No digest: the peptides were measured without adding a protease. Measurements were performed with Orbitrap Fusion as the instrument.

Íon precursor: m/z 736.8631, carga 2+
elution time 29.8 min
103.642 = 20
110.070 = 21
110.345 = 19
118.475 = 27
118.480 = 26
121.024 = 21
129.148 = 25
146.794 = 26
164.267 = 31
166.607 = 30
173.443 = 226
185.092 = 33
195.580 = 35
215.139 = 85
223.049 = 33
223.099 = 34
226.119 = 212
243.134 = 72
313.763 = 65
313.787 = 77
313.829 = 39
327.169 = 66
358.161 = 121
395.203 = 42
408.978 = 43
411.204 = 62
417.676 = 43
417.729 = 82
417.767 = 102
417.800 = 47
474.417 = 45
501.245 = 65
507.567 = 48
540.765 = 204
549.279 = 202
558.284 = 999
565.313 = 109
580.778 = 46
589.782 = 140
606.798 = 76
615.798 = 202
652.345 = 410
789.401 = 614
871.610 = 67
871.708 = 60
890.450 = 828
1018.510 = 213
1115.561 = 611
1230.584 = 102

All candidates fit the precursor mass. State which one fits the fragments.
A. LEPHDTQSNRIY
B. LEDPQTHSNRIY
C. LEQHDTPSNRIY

The answer is B. Totals of matched b and y ions: 6 for A, 13 for B and 6 for C.

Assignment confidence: almost certain, 99%
Annotation: imm(H) at 110.070 | a2 at 215.139 | int(PQ) at 226.119 | b2 at 243.134 | int(PQT) at 327.169 | b3 at 358.161 | y6++ at 395.203 | y8-NH3++ at 501.245 | y9-H2O++ at 549.279 | y9++ at 558.284 | y4 at 565.313 | b10-H2O++ at 580.778 | b10++ at 589.782 | y10-H2O++ at 606.798 | y10++ at 615.798 | y5 at 652.345 | y6 at 789.401 | y7 at 890.450 | y8 at 1018.510 | y9 at 1115.561 | y10 at 1230.584